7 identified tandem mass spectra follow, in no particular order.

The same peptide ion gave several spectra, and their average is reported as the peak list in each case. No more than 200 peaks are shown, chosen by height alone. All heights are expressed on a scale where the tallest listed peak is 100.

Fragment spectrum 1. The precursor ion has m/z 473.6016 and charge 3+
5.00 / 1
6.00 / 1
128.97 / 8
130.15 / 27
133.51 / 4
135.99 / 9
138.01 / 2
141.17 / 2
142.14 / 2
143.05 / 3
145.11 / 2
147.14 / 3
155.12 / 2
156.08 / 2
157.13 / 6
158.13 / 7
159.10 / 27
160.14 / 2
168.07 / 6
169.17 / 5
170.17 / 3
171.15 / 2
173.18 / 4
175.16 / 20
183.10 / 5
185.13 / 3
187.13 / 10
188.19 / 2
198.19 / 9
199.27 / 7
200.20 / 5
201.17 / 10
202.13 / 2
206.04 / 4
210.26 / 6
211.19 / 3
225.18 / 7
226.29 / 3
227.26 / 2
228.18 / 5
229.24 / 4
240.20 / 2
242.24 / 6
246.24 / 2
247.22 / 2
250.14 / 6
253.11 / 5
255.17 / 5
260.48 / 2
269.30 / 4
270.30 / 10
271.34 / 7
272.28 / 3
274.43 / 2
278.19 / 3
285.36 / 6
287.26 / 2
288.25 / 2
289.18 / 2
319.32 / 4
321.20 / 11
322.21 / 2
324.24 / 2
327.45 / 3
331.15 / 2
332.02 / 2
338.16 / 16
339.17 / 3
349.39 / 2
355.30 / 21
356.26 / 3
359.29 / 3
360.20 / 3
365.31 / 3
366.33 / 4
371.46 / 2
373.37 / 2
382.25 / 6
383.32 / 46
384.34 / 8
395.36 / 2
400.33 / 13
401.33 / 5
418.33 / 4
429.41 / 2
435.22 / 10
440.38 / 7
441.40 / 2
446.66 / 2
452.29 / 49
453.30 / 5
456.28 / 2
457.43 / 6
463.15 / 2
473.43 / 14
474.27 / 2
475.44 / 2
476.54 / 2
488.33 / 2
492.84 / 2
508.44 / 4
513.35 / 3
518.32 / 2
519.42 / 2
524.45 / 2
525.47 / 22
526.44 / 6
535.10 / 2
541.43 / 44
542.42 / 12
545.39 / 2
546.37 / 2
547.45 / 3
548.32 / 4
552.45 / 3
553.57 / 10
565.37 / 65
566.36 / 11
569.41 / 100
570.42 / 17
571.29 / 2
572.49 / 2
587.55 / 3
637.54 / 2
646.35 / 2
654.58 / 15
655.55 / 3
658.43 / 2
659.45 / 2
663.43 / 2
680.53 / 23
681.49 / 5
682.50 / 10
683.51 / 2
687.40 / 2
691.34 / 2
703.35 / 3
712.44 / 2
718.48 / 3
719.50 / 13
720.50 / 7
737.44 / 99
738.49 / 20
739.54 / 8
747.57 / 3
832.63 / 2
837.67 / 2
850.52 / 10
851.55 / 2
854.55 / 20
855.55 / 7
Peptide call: RIIWLGDLNYR, confident
Bond coverage: 9 of 10
Identified fragments: immonium W = 159.10, y1 = 175.16, a2 = 242.24, b2 = 270.30, y2-NH3 = 321.20, y2 = 338.16, a3 = 355.30, b3 = 383.32, b3 isotope = 384.34, y3-NH3 = 435.22, y3 = 452.29, y3 isotope = 453.30, b9^2+ = 541.43, y4 = 565.37, y4 isotope = 566.36, b4 = 569.41, b4 isotope = 570.42, y5 = 680.53, y5 isotope = 681.49, b5 = 682.50, b5 isotope = 683.51, y6 = 737.44, y6 isotope = 738.49, y7 = 850.52, y7 isotope = 851.55, b7 = 854.55, b7 isotope = 855.55

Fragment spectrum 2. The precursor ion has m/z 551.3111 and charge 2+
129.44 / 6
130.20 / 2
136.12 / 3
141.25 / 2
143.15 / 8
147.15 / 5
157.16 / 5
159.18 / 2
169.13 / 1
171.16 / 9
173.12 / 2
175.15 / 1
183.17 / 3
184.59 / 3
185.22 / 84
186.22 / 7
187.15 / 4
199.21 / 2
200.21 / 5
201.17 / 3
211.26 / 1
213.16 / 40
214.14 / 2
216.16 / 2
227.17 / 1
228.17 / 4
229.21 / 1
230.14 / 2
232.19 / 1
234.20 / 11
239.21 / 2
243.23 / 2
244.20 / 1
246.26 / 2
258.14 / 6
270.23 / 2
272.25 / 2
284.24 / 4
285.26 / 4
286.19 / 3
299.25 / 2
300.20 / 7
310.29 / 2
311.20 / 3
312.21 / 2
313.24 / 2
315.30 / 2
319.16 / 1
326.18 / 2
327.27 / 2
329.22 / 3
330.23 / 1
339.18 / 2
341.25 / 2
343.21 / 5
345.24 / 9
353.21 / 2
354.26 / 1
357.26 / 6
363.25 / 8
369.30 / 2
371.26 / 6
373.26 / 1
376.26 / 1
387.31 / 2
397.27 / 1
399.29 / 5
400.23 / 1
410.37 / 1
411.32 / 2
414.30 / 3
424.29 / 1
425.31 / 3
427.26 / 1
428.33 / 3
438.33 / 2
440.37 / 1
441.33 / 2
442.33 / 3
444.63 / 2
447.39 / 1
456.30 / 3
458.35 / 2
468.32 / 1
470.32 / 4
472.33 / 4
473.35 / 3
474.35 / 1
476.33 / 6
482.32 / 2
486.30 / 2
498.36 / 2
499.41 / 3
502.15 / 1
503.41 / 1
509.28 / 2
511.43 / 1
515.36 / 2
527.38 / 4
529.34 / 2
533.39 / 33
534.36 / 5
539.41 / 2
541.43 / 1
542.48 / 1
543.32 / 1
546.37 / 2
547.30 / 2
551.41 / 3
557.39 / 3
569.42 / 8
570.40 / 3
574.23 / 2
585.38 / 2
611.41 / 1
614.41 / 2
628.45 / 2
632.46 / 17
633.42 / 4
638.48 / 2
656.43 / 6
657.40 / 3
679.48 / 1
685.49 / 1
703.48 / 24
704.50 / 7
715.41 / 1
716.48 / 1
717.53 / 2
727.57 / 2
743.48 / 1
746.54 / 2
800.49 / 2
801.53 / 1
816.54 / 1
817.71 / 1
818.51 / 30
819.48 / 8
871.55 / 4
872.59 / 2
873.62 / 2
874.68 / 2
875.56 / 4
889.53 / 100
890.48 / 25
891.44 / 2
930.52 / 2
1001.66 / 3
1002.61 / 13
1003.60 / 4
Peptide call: VLADAVGLESK, confident
Bond coverage: 10 of 10
Identified fragments: y1 = 147.15, a2 = 185.22, b2 = 213.16, y2-H2O = 216.16, y2 = 234.20, b3 = 284.24, y3-H2O = 345.24, y3 = 363.25, a4 = 371.26, b4 = 399.29, b4 isotope = 400.23, a5 = 442.33, y4-H2O = 458.35, b5 = 470.32, y4 = 476.33, y5 = 533.39, y5 isotope = 534.36, b6 = 569.42, b6 isotope = 570.40, y6 = 632.46, y6 isotope = 633.42, y7 = 703.48, y7 isotope = 704.50, y8 = 818.51, y8 isotope = 819.48, y9-H2O = 871.55, y9 = 889.53, y9 isotope = 890.48, y10 = 1002.61, y10 isotope = 1003.60

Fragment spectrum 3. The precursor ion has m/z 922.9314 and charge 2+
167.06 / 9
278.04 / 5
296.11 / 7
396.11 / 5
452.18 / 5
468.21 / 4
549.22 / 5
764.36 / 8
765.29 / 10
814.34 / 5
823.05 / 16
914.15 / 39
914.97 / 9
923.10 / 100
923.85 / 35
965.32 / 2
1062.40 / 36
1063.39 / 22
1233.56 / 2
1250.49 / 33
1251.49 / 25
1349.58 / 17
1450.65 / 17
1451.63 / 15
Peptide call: TVGHTVTSPSDTAQQC[+57.0215]R, fairly confident
Bond coverage: 6 of 16
Identified fragments: a5 = 468.21, b8-H2O = 765.29, y15^2+ = 823.05, precursor-H2O^2+ = 914.15, y8 = 965.32, y9 = 1062.40, y9 isotope = 1063.39, y11-NH3 = 1233.56, y11 = 1250.49, y11 isotope = 1251.49, y12 = 1349.58, y13 = 1450.65, y13 isotope = 1451.63

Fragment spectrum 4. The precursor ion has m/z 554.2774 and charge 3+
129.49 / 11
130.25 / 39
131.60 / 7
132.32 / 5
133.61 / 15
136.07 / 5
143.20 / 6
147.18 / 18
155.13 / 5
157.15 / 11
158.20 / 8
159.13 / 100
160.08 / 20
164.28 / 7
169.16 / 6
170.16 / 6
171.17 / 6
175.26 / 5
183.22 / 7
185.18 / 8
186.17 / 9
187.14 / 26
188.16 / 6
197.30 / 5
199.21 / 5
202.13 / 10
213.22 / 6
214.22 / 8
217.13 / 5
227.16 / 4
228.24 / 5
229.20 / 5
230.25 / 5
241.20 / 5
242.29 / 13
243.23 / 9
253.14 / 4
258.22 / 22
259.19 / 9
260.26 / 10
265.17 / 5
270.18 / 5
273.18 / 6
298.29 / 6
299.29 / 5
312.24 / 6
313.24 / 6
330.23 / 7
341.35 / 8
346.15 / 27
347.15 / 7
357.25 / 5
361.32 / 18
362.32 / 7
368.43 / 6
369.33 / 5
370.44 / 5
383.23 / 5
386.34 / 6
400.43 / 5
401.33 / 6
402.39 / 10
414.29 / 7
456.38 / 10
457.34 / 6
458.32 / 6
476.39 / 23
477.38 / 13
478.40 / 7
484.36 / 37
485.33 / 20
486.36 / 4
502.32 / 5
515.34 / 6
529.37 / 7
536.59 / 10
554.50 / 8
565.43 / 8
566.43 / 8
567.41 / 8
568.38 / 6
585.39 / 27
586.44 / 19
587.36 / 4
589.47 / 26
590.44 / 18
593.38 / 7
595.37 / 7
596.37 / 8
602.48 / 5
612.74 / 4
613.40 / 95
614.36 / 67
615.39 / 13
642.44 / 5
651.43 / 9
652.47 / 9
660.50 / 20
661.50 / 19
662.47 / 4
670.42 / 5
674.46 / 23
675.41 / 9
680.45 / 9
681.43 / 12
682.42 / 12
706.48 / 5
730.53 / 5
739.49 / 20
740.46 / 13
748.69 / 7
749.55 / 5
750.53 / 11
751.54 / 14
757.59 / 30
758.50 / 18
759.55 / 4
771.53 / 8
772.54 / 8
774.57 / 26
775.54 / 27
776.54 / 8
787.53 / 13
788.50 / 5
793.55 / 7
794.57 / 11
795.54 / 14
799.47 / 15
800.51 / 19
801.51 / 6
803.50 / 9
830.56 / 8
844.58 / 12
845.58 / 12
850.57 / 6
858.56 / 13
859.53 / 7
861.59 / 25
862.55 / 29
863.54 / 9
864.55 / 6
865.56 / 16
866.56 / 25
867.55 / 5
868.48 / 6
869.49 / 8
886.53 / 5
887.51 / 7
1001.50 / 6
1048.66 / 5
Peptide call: RTPEEWSN[+0.9840]ALDTLK, confident
Bond coverage: 11 of 13
Identified fragments: y1 = 147.18, immonium W = 159.13, b2-NH3 = 241.20, y2-H2O = 242.29, b2 = 258.22, y2 = 260.26, y3 = 361.32, a4 = 456.38, y4 = 476.39, b4 = 484.36, y5 = 589.47, b5-H2O = 595.37, b5-NH3 = 596.37, b5 = 613.40, y6 = 660.50, y7 = 775.54, y7 isotope = 776.54, b6 = 799.47, y8 = 862.55, y8 isotope = 863.54, b7 = 886.53, b8 = 1001.50, y9 = 1048.66

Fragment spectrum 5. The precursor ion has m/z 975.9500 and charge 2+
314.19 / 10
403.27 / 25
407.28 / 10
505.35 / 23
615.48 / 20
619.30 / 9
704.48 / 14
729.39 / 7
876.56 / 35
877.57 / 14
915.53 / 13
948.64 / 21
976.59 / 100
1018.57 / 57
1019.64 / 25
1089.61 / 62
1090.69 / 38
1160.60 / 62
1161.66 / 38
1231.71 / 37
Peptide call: TDDATDTAAAAAATAEPYPK, fairly confident
Bond coverage: 9 of 19
Identified fragments: b3-H2O = 314.19, b4 = 403.27, y3 = 407.28, b6 = 619.30, y6 = 704.48, y8 = 876.56, y8 isotope = 877.57, b10-H2O = 915.53, y10 = 1018.57, y10 isotope = 1019.64, y11 = 1089.61, y11 isotope = 1090.69, y12 = 1160.60, y12 isotope = 1161.66, y13 = 1231.71

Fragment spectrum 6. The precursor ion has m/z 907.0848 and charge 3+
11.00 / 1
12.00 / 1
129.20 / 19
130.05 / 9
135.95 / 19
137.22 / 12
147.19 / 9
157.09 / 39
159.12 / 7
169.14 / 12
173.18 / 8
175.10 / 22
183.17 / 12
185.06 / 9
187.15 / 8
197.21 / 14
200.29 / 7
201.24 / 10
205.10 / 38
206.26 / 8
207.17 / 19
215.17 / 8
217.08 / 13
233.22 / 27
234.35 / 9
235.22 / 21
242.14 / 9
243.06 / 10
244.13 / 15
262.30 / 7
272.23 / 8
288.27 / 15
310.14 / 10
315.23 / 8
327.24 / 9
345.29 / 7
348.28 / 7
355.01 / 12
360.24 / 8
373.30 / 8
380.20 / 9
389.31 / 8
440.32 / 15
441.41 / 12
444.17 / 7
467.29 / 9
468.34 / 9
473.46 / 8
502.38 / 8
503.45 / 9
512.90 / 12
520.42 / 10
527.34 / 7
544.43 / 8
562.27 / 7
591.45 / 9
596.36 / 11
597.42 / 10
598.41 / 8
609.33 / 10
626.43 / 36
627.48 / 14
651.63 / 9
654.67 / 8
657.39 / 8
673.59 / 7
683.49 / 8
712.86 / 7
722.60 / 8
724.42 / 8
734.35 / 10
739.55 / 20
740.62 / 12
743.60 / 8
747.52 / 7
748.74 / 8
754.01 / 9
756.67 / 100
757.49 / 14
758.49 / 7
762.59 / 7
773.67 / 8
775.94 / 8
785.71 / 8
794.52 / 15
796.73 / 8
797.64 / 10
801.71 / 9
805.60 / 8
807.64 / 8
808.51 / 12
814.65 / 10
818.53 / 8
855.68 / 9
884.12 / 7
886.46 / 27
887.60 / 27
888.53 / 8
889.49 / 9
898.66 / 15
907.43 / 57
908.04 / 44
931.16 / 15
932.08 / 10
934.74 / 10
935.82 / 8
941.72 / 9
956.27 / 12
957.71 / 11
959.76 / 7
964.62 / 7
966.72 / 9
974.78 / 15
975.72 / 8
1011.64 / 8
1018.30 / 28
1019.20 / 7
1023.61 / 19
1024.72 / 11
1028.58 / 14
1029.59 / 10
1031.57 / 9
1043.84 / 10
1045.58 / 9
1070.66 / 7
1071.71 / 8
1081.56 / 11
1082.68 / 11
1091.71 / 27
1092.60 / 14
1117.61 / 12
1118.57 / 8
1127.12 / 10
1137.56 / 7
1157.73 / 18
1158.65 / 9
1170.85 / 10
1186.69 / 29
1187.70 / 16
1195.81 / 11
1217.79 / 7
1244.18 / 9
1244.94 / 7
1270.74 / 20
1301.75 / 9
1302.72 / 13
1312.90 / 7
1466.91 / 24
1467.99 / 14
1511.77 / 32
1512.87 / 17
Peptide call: TMFSAFSSSFDPLDYHFIWHQR, confident
Bond coverage: 17 of 21
Identified fragments: y1-H2O = 157.09, immonium W = 159.12, y1 = 175.10, a2 = 205.10, b2-H2O = 215.17, b2 = 233.22, b3 = 380.20, y3 = 440.32, b4 = 467.29, y4-NH3 = 609.33, y4 = 626.43, y4 isotope = 627.48, y9^2+ = 651.63, a6 = 657.39, y5 = 739.55, y5 isotope = 740.62, y11-H2O^2+ = 747.52, y11^2+ = 756.67, y6 = 886.46, y13^2+ = 887.60, y14^2+ = 931.16, y15^2+ = 974.78, y16^2+ = 1018.30, y7 = 1023.61, y7 isotope = 1024.72, y17^2+ = 1091.71, y18^2+ = 1127.12, y19^2+ = 1170.85, y8 = 1186.69, y8 isotope = 1187.70, y20^2+ = 1244.18, y9 = 1301.75, y11 = 1511.77, y11 isotope = 1512.87

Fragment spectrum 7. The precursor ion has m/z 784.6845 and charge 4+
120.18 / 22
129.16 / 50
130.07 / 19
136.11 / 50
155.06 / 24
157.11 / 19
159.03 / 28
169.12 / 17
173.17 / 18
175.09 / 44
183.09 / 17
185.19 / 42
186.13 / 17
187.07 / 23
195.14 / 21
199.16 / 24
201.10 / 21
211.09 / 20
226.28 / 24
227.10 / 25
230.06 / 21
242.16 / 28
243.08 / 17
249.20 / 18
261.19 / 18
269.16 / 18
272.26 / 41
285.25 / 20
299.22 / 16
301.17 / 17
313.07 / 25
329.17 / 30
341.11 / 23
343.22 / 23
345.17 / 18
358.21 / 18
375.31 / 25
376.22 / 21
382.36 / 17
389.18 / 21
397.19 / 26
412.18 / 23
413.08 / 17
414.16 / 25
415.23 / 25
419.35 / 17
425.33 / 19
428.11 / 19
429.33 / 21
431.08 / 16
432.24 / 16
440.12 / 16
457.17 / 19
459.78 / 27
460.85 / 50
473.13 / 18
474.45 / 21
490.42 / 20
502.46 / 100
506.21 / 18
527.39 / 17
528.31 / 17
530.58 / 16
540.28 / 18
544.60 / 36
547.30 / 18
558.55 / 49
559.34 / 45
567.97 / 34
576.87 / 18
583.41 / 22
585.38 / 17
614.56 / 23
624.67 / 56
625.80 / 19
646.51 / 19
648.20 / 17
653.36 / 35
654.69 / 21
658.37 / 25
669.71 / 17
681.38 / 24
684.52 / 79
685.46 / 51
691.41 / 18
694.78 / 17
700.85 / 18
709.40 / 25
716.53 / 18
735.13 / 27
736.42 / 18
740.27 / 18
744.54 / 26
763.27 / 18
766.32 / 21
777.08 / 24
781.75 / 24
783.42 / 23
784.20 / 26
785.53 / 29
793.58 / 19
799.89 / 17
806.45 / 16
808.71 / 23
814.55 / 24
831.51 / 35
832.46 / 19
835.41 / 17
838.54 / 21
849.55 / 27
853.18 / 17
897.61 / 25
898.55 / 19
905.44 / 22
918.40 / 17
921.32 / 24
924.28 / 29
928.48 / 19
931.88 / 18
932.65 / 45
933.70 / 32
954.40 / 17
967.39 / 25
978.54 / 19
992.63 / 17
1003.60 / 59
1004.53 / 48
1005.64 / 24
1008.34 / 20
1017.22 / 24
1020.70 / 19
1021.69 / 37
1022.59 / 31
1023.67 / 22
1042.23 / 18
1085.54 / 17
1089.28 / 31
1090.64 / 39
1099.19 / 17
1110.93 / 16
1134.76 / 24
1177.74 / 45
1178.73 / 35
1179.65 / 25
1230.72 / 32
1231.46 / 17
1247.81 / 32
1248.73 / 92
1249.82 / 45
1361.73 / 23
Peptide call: RPGADVGPVATLLIGSAAGAIASSATFPLEVAR, confident
Bond coverage: 18 of 32
Protein's organism: Zea mays
Identified fragments: immonium F = 120.18, a1 = 129.16, y1 = 175.09, b5^2+ = 249.20, b4 = 382.36, b9^2+ = 425.33, b10^2+ = 460.85, y4 = 474.45, b12^2+ = 567.97, b7 = 653.36, y6 = 684.52, y7-NH3 = 814.55, y7 = 831.51, b9 = 849.55, y8 = 932.65, y8 isotope = 933.70, y9 = 1003.60, y9 isotope = 1004.53, b11 = 1021.69, b11 isotope = 1022.59, y10 = 1090.64, b12 = 1134.76, y11 = 1177.74, y11 isotope = 1178.73, b13-NH3 or y12-H2O = 1230.72, b13 = 1247.81, y12 = 1248.73, y12 isotope = 1249.82, y13 = 1361.73

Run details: Sample: Zea mays. Frag. method: HCD. Fragments were measured at unit resolution, so match them within 0.5 m/z.